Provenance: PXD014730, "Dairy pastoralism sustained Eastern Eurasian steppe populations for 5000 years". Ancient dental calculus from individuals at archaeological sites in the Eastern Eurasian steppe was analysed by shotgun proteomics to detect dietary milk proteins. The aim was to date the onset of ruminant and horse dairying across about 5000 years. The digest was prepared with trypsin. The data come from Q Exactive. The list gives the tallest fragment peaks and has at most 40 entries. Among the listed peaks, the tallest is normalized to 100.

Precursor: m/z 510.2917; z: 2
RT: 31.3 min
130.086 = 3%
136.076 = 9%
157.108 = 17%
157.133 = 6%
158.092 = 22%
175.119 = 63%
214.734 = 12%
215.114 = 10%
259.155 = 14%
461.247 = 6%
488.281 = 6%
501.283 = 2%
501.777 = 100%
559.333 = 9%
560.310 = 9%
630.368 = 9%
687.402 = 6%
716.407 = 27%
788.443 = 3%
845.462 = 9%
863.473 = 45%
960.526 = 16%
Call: RFGVVAGTGR
Confidence: confident
Theoretical neutral mass: 1018.5672 Da
Precursor error: +1.6 ppm
Explained intensity: 84%
Order taken from the database: G3-V4
Interpreted peaks:
501.777	parent-NH3++
175.119	y1+
863.473	y9+
716.407	y8+
158.092	y1-NH3+
157.108	y1-H2O+
215.114	y2-NH3+
630.368	b6+
560.310	y6+
559.333	b5+
845.462	b9+
687.402	b7+
461.247	y5+
788.443	b8+
501.283	parent-H2O++